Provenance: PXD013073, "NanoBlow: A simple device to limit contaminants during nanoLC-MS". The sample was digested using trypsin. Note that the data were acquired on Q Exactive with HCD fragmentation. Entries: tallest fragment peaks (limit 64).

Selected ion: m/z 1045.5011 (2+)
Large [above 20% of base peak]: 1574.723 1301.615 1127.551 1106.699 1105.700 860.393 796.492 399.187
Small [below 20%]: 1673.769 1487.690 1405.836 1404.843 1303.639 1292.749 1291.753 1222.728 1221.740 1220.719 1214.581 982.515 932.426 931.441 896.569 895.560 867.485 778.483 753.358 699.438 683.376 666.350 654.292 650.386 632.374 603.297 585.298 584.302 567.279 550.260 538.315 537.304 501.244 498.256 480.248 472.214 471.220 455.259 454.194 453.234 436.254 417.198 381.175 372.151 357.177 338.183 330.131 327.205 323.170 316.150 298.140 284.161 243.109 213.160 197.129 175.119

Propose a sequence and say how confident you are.
  DSLTVSWSSPVAPFDYYR (almost certain, 99%)

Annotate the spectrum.
175.119 (y_1), 284.161 (int. SPV), 298.140 (b_3-H2O), 316.150 (b_3), 338.183 (y_2), 399.187 (b_4-H2O), 417.198 (b_4), 498.256 (b_5-H2O), 501.244 (y_3), 603.297 (b_6), 860.393 (y_6), 1127.551 (y_9), 1214.581 (y_10), 1301.615 (y_11), 1487.690 (y_12), 1574.723 (y_13)
Looks chimeric with: LVNQEVLADPLVPPQLTIK, charge 2, m/z 1044.11; its peaks: 213.160 (b_2), 327.205 (b_3), 455.259 (b_4), 584.302 (b_5), 683.376 (b_6), 699.438 (y_6), 796.492 (y_7), 895.560 (y_8), 982.515 (b_9), 1105.700 (y_10), 1220.719 (y_11), 1291.753 (y_12), 1404.843 (y_13)